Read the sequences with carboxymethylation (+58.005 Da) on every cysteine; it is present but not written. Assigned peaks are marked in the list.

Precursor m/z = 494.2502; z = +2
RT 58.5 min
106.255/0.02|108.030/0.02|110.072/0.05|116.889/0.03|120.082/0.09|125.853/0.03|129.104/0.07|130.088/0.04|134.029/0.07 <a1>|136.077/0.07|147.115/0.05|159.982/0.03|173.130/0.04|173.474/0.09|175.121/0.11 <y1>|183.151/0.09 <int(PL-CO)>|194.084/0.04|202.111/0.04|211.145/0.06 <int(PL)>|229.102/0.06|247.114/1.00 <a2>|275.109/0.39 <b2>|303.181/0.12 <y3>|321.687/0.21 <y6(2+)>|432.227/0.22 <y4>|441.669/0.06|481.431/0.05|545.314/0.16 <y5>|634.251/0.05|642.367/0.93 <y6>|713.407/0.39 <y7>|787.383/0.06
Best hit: CLAPLEGAR [99%]
PTMs: only the fixed ones; Formula: C41H70N12O14S; Matched intensity: 79%; Observed mass: 986.486 Da; Stretches of unproven order: C1-L2, G7-A8

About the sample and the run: The protease here was trypsin. For these measurements the instrument was Orbitrap Fusion.